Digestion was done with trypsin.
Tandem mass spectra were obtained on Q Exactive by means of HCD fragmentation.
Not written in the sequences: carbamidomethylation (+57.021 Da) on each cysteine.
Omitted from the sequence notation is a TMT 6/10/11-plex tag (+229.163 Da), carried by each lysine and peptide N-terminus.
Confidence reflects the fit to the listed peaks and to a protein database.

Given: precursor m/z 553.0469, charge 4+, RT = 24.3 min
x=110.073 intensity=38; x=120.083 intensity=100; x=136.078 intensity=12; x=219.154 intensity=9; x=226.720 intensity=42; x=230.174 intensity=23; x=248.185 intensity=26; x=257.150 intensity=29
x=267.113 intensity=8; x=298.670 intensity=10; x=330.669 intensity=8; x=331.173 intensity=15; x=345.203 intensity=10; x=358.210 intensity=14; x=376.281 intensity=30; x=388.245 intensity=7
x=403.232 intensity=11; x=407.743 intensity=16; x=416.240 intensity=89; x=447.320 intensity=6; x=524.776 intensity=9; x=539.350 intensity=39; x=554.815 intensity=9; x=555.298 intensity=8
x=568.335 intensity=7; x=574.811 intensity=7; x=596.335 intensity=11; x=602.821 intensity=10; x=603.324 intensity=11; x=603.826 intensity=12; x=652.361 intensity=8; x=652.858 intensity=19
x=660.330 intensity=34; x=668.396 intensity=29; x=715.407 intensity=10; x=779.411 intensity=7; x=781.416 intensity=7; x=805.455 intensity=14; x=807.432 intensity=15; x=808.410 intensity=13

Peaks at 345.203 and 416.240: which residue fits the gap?
Difference 71.037, in line with alanine (A) (residue mass 71.037).

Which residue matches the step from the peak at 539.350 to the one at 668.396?
gap=129.046; residue=glutamate (E); residue mass=129.043

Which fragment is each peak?
376.281 (y1 +K); 539.350 (y2 +Y); 668.396 (y3 +E); 805.455 (y4 +H); 403.232 (y4++); 524.776 (y6++ +NE); 602.821 (y8++ +GV); 652.361 (y9++ +V); 345.203 (b1 +D); 416.240 (b2 +A); 660.330 (b4 +PM(ox)); 596.335 (b4-CH4SO); 388.245 (a2); 267.113 (internal EH); 110.073 (H immonium); 120.083 (F immonium); 136.078 (Y immonium); 230.174 (cleaved tag); 603.324 (y8++ isotope); 603.826 (y8++ 2nd isotope)

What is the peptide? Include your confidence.
DAPM(ox)FVVGVNEHEYK, 0.99